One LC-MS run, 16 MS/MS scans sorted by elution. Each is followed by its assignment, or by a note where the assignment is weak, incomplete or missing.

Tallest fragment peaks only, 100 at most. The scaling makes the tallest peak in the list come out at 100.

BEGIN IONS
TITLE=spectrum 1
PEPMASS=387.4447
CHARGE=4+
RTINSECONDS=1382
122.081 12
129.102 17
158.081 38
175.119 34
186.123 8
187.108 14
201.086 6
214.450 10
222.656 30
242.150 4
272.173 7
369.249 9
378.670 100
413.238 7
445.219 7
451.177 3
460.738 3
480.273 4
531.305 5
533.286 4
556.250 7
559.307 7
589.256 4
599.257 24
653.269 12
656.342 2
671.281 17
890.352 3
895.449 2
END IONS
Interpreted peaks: none
Best candidate: not identified

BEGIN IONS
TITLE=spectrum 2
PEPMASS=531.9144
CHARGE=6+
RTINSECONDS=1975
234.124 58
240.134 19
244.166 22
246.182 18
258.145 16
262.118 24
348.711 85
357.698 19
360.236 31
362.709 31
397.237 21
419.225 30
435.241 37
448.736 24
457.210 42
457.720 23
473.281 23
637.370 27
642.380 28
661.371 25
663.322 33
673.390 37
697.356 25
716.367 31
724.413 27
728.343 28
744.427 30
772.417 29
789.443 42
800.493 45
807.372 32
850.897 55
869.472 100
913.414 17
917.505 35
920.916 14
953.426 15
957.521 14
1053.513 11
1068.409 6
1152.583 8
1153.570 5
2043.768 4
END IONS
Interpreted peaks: none
Best candidate: not identified

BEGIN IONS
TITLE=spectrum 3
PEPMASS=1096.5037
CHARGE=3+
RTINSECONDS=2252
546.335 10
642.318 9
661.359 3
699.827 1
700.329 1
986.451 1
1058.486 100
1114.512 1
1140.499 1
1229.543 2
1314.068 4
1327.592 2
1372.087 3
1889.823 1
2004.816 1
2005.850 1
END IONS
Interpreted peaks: none
Best candidate: no confident match

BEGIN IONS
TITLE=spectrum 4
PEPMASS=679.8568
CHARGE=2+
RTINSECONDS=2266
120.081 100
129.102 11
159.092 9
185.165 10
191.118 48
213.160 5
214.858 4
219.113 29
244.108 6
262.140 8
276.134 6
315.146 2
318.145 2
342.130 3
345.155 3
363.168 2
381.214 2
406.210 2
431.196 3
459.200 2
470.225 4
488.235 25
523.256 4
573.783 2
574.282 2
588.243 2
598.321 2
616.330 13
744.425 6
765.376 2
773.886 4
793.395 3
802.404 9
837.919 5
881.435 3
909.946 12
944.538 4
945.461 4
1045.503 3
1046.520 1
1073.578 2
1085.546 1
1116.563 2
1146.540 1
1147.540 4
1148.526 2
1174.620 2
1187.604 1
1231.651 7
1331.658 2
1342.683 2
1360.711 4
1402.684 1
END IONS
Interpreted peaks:
616.330 → y5
185.165 → a2
802.404 → y6
159.092 → imm. W
213.160 → b2
574.282 → y10^2 M+1
573.783 → y10^2
1146.540 → y10
Best candidate: VIGGMVWNPVMR
Probability correct: 25%
Probable co-eluting peptide: FAGSAGWEGTESLKKPEDK (3+), giving b2 219.113, y2 262.140, b3 276.134, b4 363.168, y4 488.235, y6 744.425, y8 944.538, y9 1073.578, y11 1231.651

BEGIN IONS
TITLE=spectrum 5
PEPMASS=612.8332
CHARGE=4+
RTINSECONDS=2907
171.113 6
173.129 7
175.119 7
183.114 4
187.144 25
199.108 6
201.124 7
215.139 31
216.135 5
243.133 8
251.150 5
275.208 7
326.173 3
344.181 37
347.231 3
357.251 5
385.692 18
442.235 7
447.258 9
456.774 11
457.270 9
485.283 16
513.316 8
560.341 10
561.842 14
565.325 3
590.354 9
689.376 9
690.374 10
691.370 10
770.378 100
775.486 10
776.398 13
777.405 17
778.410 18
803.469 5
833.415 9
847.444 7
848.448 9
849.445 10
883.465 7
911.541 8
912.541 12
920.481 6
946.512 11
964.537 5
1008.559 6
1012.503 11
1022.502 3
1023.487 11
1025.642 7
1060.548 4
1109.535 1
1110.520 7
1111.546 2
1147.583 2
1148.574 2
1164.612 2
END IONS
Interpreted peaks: none
Best candidate: no confident match

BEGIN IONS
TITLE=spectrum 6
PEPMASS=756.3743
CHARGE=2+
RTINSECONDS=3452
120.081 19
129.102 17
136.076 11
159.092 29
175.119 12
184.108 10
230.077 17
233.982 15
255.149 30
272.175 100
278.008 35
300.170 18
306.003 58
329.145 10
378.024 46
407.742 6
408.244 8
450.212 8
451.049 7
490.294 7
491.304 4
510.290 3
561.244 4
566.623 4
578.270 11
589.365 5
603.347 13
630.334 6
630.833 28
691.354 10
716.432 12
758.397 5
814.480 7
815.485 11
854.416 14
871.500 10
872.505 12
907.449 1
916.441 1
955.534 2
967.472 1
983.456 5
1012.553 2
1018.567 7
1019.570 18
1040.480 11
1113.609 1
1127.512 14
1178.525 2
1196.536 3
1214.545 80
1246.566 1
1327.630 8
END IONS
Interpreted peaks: none
Best candidate: unassigned

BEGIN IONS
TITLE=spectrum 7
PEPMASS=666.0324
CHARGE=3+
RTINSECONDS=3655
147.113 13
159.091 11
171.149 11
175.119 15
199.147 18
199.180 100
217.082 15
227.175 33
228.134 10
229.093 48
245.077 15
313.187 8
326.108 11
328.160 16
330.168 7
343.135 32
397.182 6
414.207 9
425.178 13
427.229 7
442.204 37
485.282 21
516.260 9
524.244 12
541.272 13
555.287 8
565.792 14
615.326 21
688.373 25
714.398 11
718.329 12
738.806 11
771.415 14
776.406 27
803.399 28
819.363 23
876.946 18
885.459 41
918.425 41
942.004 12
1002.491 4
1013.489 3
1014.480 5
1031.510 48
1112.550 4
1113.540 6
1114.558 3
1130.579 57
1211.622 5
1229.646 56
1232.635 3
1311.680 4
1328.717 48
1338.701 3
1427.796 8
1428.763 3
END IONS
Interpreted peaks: none
Best candidate: no peptide assigned

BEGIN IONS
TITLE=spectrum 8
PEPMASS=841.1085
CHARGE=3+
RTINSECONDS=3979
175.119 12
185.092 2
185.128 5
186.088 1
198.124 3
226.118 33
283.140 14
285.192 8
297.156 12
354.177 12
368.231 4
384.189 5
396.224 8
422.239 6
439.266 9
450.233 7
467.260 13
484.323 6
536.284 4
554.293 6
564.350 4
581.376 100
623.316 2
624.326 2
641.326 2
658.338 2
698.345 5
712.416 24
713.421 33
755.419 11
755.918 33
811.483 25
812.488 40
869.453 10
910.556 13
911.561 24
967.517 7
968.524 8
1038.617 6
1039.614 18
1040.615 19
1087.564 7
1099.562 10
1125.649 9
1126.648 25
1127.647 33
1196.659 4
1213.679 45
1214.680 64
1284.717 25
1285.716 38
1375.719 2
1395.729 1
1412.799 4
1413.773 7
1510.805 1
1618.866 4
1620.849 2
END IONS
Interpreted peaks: none
Best candidate: no reliable match
Some peaks fit a peptide that may have been co-isolated: LGPQASSQVVMPPLVR (2+), giving y1 175.119, b4 396.224, b5 467.260, y4 484.323, b6 554.293, y5 581.376, b7 641.326, y6 712.416, y7 811.483, y8 910.556, b10 967.517, y9 1038.617, y10 1125.649

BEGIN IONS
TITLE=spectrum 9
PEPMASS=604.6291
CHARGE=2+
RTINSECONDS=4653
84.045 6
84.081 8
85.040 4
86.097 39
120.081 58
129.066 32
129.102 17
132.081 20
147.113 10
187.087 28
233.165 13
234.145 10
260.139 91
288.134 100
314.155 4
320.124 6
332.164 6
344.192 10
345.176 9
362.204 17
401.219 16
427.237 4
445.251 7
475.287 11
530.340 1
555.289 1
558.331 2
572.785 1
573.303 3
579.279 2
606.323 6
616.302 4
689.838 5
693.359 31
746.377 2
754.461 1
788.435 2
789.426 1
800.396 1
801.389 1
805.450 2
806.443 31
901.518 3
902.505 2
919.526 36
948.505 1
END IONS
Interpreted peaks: none
Best candidate: no peptide assigned
Some peaks fit a peptide that may have been co-isolated: TWLLSMIQSK (2+), giving y1 147.113, y2 234.145, b2 288.134, y3 362.204, b3 401.219, y4 475.287, y6 693.359, y7 806.443, y8 919.526

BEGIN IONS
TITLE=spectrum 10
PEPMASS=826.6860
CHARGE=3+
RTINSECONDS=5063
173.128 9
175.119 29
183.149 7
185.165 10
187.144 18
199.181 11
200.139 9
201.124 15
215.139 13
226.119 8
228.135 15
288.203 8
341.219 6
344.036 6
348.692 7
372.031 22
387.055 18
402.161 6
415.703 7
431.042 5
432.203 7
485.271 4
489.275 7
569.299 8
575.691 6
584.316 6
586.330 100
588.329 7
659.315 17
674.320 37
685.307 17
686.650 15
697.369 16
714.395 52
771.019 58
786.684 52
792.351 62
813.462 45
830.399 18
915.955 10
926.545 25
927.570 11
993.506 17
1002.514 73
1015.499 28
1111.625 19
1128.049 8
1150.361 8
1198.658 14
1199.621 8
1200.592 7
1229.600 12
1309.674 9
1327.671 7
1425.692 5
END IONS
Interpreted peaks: none
Best candidate: not identified

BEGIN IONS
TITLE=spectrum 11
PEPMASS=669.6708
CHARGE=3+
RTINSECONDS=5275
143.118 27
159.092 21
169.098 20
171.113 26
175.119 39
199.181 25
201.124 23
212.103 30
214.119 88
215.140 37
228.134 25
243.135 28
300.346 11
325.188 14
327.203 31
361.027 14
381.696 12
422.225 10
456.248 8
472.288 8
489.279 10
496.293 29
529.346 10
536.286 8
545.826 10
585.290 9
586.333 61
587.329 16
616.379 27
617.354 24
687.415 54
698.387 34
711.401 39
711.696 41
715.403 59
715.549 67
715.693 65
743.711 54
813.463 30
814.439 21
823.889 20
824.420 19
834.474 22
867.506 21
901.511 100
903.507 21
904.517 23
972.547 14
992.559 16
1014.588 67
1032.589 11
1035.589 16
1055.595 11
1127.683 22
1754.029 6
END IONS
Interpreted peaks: none
Best candidate: no reliable match

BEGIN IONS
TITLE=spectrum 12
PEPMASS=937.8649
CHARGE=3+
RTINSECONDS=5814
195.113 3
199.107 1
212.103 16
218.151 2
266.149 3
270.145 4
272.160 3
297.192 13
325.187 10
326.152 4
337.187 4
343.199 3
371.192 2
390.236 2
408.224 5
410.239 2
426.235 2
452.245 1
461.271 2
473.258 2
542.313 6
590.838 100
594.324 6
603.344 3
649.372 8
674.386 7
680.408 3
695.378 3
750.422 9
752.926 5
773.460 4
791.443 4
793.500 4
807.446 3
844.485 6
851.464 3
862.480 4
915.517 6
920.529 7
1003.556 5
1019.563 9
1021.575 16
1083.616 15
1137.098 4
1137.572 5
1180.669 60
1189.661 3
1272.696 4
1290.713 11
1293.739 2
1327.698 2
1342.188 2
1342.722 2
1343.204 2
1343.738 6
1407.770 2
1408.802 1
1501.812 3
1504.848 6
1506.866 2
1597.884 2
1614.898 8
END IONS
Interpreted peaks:
590.838 → y14^2
1180.669 → y14
212.103 → int PGG
1083.616 → y13
325.187 → int PGGL
1019.563 → b10-H2O
674.386 → y8
915.517 → y11
542.313 → y13^2
844.485 → y10
1504.848 → y18
752.926 → y18^2
408.224 → int PPAAA
337.187 → int PPAA
773.460 → y9
270.145 → int TPA
266.149 → int PPA
603.344 → y7
195.113 → int PP
272.160 → b3
218.151 → y2
1293.739 → y15
371.192 → int TPAT
390.236 → y4
410.239 → int PAAAV
461.271 → y5
1407.770 → y17
199.107 → int TP
Best candidate: AVTPPM[Oxidation]PLLTPATPGGLPPAAAVAAAAATAK as its M+1 isotope
Probability correct: 90%

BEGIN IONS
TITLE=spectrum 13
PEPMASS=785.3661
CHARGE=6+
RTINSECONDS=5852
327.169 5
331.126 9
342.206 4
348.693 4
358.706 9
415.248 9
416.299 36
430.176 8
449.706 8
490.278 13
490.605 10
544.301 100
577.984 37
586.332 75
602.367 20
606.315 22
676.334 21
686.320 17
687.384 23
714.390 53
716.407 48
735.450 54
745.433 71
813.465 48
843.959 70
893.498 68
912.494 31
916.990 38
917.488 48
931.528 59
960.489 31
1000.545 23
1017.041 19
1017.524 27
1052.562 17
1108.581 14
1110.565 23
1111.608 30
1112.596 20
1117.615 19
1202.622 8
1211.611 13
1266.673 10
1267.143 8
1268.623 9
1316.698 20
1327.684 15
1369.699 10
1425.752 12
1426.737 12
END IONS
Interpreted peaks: none
Best candidate: unknown

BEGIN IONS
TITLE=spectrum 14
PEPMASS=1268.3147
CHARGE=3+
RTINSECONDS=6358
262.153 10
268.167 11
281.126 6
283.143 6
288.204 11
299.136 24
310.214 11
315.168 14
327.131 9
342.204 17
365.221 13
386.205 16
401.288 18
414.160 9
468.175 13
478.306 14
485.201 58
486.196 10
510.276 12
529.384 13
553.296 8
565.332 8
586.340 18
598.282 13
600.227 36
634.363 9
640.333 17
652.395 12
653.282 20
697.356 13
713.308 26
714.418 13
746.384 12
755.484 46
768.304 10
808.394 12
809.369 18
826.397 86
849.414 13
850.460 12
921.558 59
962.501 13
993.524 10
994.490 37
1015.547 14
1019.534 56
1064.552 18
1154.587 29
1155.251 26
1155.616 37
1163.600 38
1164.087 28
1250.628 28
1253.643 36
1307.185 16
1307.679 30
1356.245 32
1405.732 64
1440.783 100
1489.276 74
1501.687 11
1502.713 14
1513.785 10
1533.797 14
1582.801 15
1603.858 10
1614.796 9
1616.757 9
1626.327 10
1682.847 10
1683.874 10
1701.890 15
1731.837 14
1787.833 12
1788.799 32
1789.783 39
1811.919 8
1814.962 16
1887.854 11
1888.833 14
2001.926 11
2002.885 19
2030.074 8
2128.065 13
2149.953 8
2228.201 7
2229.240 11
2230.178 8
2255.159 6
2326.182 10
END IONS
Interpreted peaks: none
Best candidate: unknown

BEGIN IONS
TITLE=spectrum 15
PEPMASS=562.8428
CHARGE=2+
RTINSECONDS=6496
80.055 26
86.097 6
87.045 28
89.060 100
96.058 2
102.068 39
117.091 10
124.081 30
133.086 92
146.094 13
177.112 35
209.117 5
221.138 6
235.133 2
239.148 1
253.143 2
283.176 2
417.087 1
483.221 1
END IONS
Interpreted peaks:
86.097 → imm. L/I
Best candidate: AIPALDKLQR
Probability correct: 35%

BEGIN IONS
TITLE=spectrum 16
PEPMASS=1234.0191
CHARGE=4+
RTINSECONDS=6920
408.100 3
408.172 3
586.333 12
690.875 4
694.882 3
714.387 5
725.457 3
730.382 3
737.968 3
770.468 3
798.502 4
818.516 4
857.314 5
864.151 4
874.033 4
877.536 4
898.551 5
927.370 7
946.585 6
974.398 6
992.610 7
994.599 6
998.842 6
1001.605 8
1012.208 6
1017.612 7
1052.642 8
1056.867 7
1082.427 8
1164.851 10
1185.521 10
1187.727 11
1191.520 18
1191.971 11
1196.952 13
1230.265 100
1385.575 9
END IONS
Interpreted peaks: none
Best candidate: not identified

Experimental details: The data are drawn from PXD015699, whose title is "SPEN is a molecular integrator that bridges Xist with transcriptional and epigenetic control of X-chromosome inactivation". Derived from Mus musculus. Nuclear extracts from 50 million cells, sonication and Benzonase digestion, overnight GFP-trap magnetic agarose immunoprecipitation, five washes. The proteins were cleaved with trypsin. The spectra come from Q Exactive HF-X, and fragmentation was by HCD.